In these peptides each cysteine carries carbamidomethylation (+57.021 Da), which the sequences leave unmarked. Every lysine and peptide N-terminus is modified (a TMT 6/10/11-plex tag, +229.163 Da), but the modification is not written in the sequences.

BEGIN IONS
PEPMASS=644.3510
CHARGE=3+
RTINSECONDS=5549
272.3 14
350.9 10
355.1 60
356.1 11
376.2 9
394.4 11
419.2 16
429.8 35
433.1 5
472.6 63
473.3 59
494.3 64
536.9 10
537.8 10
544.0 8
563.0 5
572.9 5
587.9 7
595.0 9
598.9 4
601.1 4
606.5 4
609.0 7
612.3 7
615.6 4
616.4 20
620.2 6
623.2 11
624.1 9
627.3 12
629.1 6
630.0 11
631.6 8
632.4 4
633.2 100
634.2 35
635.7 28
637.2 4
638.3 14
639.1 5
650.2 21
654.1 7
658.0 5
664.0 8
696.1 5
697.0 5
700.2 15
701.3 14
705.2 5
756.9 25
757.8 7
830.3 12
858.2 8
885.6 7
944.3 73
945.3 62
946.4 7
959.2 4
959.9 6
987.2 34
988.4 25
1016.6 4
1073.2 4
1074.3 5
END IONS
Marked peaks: 419.2 y3 +FPR, 944.3 y8, 472.6 y8²⁺, 537.8 y9²⁺ +E, 572.9 y10²⁺ +A, 601.1 y11²⁺ +G, 650.2 y12²⁺ +P, 633.2 b5, 858.2 b8 +PGA, 429.8 b8²⁺, 987.2 b9 +E, 494.3 b9²⁺, 616.4 b11²⁺ +PF, 756.9 b14²⁺ +PAL, 700.2 y6 or b13²⁺, 830.3 b15²⁺ or y7-NH3, 638.3 precursor-H2O³⁺, 634.2 b5 iso1, 988.4 b9 iso1
Ranking:
* GGAFAPGAEPFPALFPR: 0.99
Chemical formula: C90[13C]4H136N21[15N]O22; Calculated mass: 1930.0304 Da; Error: +0.4 ppm; Bond coverage: 7 of 16; Source protein: B-cell lymphoma/leukemia 11B (Bcl11b, Q99PV8); Protein's organism: Mus musculus; Residues the ladder does not order: G1-A5, P10-F11, P12-L14, F15-R17

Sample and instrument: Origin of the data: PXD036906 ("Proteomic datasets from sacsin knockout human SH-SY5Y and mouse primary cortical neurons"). Source organism: Mus musculus. The enzyme used for digestion was trypsin. Which fragmentation method? CID. Fragments were measured at unit resolution, so match them within 0.5 m/z.